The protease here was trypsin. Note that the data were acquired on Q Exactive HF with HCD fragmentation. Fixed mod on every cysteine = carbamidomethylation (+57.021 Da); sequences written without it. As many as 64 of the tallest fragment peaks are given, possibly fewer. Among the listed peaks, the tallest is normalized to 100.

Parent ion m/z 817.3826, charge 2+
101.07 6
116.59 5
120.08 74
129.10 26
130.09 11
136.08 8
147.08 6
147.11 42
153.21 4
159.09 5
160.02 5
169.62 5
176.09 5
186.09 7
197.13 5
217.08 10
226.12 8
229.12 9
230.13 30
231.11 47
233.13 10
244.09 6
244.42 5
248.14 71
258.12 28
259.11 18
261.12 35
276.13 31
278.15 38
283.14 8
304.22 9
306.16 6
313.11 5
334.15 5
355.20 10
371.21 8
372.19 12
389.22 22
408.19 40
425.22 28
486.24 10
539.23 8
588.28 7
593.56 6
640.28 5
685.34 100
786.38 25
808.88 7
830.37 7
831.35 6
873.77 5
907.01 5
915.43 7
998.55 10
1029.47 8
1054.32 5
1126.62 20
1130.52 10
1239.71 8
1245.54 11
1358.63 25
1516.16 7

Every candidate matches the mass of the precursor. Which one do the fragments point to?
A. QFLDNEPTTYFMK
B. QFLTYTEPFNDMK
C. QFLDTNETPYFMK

Selected: C, QFLDTNETPYFMK.

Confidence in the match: confident, 99%
Fragment annotation: {"a1": 101.07, "immonium F": 120.08, "y1-H2O": 129.10, "y1-NH3": 130.09, "immonium Y": 136.08, "y1": 147.11, "DT internal": 217.08, "LD internal": 229.12, "NE internal": 244.09, "a2": 248.14, "b2-H2O": 258.12, "b2-NH3": 259.11, "y2-NH3": 261.12, "b2": 276.13, "y2": 278.15, "b3-H2O": 371.21, "b3-NH3": 372.19, "b3": 389.22, "y3-NH3": 408.19, "y3": 425.22, "b4-H2O": 486.24, "PYFM internal": 539.23, "y4": 588.28, "y5": 685.34, "y6": 786.38, "b7-H2O": 830.37, "b7-NH3": 831.35, "y7": 915.43, "y8": 1029.47, "y9": 1130.52, "y10": 1245.54, "y11": 1358.63}